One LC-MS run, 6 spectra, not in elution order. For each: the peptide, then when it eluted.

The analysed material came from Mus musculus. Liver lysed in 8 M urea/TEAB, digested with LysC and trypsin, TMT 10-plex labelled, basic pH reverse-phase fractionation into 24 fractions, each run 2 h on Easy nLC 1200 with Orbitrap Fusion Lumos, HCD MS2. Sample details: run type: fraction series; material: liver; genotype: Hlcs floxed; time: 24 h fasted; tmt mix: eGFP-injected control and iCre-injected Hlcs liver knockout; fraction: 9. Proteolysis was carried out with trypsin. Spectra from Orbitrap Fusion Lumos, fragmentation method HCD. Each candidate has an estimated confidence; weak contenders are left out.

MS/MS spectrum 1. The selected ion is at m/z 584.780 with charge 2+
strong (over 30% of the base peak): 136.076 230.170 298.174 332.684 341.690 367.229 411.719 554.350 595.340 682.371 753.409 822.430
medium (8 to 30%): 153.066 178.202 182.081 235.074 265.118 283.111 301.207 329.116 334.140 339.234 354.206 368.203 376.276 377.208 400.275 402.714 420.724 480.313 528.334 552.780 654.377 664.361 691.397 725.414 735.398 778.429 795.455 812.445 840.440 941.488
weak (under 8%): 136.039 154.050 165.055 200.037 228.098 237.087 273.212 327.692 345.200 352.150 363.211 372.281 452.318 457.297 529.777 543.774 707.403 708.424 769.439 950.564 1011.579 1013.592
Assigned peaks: y1 at 182.08; y2 at 329.12; b1 at 367.23; b2 at 480.31; b3 at 595.34; b4 at 682.37; b4^2 at 341.69; b5 at 753.41; b5^2 at 377.21; b6 at 840.44; b6^2 at 420.72; y2-64 at 265.12; y3-64 at 352.15; b4-18 at 664.36; b4-18^2 at 332.68; b5-18 at 735.40; b5-18^2 at 368.20; b6-18 at 822.43; b6-18^2 at 411.72; a1 at 339.23; a2 at 452.32; a4 at 654.38; a5 at 725.41; a6 at 812.45; parent-64^2 at 552.78; internal-SM(+15.99) at 235.07; imm Y at 136.08; intact tag at 230.17
ID: (+229.16)-HIDSASM(+15.99)Y
Est. probability: 0.99
Elution time: 30.0 minutes

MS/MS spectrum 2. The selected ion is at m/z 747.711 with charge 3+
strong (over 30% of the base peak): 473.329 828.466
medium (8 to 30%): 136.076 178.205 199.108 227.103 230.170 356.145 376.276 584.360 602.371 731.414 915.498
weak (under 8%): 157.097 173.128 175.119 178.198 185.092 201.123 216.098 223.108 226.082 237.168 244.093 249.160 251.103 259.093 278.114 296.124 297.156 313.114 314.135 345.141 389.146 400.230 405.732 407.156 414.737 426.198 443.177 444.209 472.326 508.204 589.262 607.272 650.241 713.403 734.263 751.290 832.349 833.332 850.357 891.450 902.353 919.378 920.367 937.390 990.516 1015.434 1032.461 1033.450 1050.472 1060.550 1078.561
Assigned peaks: y1 at 376.28; y2 at 473.33; y2^2 at 237.17; y3 at 602.37; y4 at 731.41; y5 at 828.47; y5^2 at 414.74; y6 at 915.50; y7 at 1078.56; b2 at 201.12; b4 at 444.21; b5 at 607.27; b7 at 850.36; b8 at 937.39; b9 at 1050.47; y3-18 at 584.36; y4-18 at 713.40; y5-18^2 at 405.73; y7-18 at 1060.55; b3-18 at 297.16; b4-18 at 426.20; b5-18 at 589.26; b7-18 at 832.35; b7-17 at 833.33; b8-18 at 919.38; b8-17 at 920.37; b9-18 at 1032.46; b9-17 at 1033.45; a2 at 173.13; internal-SP-28 at 157.10; internal-SP at 185.09; internal-PE-28 at 199.11; internal-TN at 216.10; internal-YS-28 at 223.11; internal-NE-18 at 226.08; internal-PE at 227.10; internal-NE at 244.09; internal-YS at 251.10; internal-EE at 259.09; internal-YN at 278.11; internal-SPE-18 at 296.12; internal-SPE at 314.14; internal-TNE at 345.14; internal-PEE at 356.15; internal-NEY-18 at 389.15; internal-NEY at 407.16; internal-SPEE at 443.18; internal-TNEY at 508.20; imm Y at 136.08; intact tag at 230.17
ID: VTNEYNESLLYSPEEPK(+229.16)
Est. probability: 0.99
Elution time: 56.0 minutes

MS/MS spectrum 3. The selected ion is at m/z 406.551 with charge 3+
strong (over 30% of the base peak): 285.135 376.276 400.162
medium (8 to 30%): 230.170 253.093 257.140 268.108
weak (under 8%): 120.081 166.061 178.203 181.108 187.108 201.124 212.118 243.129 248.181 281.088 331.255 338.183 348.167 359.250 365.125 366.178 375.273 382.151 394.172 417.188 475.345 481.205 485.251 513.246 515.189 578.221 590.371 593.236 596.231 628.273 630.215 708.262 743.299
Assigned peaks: y1 at 376.28; y2 at 475.35; y3 at 590.37; b2 at 285.14; b3 at 400.16; b4 at 513.25; b5 at 628.27; b6 at 743.30; y1-17 at 359.25; b3-18 at 382.15; a2 at 257.14; a4 at 485.25; internal-HD at 253.09; internal-HDI at 366.18; internal-HDID at 481.21; imm F at 120.08; intact tag at 230.17
ID: FHDIDDVK(+229.16)
Est. probability: 0.99
Elution time: 35.7 minutes

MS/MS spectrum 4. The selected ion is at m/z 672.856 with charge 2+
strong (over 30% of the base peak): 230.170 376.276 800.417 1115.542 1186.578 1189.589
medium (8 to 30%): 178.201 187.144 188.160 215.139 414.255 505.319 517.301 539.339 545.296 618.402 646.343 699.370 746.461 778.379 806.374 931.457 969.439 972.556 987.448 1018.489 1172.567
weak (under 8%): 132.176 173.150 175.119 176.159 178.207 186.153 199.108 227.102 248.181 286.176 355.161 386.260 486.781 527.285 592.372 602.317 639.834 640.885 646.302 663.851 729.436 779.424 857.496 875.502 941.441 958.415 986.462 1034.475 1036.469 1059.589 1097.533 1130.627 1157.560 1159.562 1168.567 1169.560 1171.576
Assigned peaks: y1 at 376.28; y2 at 539.34; y3 at 699.37; y4 at 800.42; y5 at 931.46; y6 at 1018.49; b2 at 414.26; b3 at 545.30; b4 at 646.34; b5 at 806.37; b6 at 969.44; b3-18 at 527.29; a2 at 386.26; a3 at 517.30; a5 at 778.38; a6 at 941.44; parent-18^2 at 663.85; intact tag at 230.17
ID: (+229.16)-PSMTC(+57.02)YK(+229.16)
Est. probability: 0.99
Elution time: 41.6 minutes

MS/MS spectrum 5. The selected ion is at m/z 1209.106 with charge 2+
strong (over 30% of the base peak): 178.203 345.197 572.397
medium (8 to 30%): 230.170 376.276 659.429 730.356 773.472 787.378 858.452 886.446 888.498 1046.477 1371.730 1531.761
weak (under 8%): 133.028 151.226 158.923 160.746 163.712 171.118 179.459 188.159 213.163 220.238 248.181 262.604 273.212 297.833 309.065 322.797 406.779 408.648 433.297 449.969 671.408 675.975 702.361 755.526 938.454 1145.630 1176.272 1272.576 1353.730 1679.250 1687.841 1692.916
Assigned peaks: y1 at 376.28; y3 at 572.40; y4 at 659.43; y5 at 773.47; y6 at 888.50; y9 at 1145.63; y11 at 1371.73; y12 at 1531.76; y14 at 1687.84; b1 at 345.20; b4 at 730.36; b5 at 787.38; b6 at 886.45; b7 at 1046.48; b9 at 1272.58; y11-18 at 1353.73; a4 at 702.36; a6 at 858.45; intact tag at 230.17
ID: (+229.16)-N(+0.98)QQEGVC(+57.02)PEGSIDNSPVK(+229.16)
Est. probability: 0.98
Elution time: 48.2 minutes

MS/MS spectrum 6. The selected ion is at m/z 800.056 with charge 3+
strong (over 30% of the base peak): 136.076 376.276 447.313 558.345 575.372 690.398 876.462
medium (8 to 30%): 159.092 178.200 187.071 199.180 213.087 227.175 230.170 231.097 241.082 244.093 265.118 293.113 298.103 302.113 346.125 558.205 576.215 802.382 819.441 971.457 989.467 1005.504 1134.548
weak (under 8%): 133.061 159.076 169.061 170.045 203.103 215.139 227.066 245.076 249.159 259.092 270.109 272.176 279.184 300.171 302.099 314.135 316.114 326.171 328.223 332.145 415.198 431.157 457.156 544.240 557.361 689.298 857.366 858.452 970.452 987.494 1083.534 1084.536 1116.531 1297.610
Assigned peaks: y1 at 376.28; y2 at 447.31; y3 at 575.37; y4 at 690.40; y5 at 819.44; y6 at 876.46; y7 at 1005.50; y8 at 1134.55; y9 at 1297.61; y14^2 at 971.46; b2 at 227.18; b3 at 328.22; b7 at 802.38; y3-18 at 557.36; y3-17 at 558.35; y6-18 at 858.45; y7-18 at 987.49; y8-18 at 1116.53; b8-18 at 970.45; b9-18 at 1083.53; a2 at 199.18; internal-EG-28 at 159.08; internal-EG-18 at 169.06; internal-EG at 187.07; internal-TE-28 at 203.10; internal-TE-18 at 213.09; internal-LT at 215.14; internal-ED-18 at 227.07; internal-TE at 231.10; internal-EE-18 at 241.08; internal-DQ at 244.09; internal-ED at 245.08; internal-EE at 259.09; internal-YE-28 at 265.12; internal-WL-28 at 272.18; internal-YE at 293.11; internal-EEG-18 at 298.10; internal-WL at 300.17; internal-GED at 302.10; internal-DW at 302.11; internal-TET-18 at 314.14; internal-EEG at 316.11; internal-TET at 332.15; internal-TED at 346.13; internal-DWL at 415.20; internal-EDW at 431.16; internal-EDWL at 544.24; imm Y at 136.08; imm W at 159.09; intact tag at 230.17; b9-18 iso1 at 1084.54
ID: LLTETEDWLYEEGEDQAK(+229.16)
Est. probability: 0.99
Elution time: 64.6 minutes